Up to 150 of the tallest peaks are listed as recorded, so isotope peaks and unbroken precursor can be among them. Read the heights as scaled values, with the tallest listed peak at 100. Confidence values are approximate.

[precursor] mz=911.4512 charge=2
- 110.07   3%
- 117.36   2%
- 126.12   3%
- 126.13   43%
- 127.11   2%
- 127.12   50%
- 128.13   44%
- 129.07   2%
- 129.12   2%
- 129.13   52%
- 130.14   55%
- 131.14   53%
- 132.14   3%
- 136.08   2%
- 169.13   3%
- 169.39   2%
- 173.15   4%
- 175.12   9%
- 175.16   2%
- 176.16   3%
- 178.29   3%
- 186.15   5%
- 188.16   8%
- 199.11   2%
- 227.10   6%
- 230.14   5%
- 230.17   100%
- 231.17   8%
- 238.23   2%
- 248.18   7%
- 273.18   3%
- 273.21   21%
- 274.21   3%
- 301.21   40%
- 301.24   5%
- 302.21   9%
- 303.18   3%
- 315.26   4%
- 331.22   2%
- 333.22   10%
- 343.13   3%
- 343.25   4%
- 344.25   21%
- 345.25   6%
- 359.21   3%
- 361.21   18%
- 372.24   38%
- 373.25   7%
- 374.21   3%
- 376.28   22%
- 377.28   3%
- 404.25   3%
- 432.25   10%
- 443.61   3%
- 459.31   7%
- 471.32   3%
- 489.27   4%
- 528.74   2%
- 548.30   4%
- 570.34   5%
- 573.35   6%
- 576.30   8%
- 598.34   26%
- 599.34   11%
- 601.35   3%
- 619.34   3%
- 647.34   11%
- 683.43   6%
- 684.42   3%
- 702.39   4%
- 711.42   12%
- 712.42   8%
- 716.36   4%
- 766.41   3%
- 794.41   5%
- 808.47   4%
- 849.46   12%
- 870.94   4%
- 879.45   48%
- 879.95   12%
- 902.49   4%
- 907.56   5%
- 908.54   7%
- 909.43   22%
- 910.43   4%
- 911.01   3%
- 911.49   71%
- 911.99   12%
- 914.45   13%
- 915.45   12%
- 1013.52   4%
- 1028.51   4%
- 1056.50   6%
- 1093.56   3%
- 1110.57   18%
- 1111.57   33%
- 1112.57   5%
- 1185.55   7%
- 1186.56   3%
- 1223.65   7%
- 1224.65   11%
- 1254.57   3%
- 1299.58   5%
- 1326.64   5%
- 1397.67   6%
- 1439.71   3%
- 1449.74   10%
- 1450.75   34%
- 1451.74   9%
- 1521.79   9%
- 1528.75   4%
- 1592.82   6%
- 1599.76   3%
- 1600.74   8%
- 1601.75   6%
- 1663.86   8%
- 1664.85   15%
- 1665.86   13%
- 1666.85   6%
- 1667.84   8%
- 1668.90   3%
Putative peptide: [+229.1629]-MAGSAFDFENM[+15.9949]K[+229.1629]
Probability: 0.99
Modified residues: a TMT 6/10/11-plex tag on the N-terminus, oxidation on M11 and a TMT 6/10/11-plex tag on K12
Monoisotopic mass: 1820.8843 Da
Explained intensity: 51%
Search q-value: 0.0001
Source protein: Rab GDP dissociation inhibitor alpha (Gdi1, P50396)
Species: Mus musculus
Measured neutral mass: 1820.888 Da
Order not shown by the fragments: none
Matched peaks: tag ion 230.17, tag reporter 130.14, tag reporter 131.14, tag reporter 129.13, tag reporter 127.12, precursor-CH4SO++ 879.45, tag reporter 128.13, tag reporter 126.13, y7-CH4SO+ 1111.57, y1+ 376.28, b7+ 909.43, b1+ 361.21, precursor-CH4SO++ iso1 879.95, y5-CH4SO+ 849.46, b5+ 647.34, a1+ 333.22, b2+ 432.25, tag ion iso1 231.17, b4+ 576.30, b9+ 1185.55, y2-CH4SO+ 459.31, b8+ 1056.50, y3-CH4SO+ 573.35, y7-CH4SO+ iso1 1112.57, b10+ 1299.58, y10-CH4SO+ 1326.64, b6+ 794.41, a4+ 548.30, b3+ 489.27, a8+ 1028.51, b7+ iso1 910.43, y4-CH4SO+ 702.39, a6+ 766.41, a2+ 404.25, tag reporter 126.12, tag reporter iso1 132.14, b9+ iso1 1186.56, y1+ iso1 377.28

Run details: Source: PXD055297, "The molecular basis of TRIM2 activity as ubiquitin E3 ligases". Organisms in this study: Homo sapiens and Mus musculus. Conditions of this sample: method: TMT isobaric labelling, high pH reversed-phase fractionation, nanoLC-MS/MS DDA; fraction: fraction 11. Proteins were digested with trypsin. Fragmentation = HCD.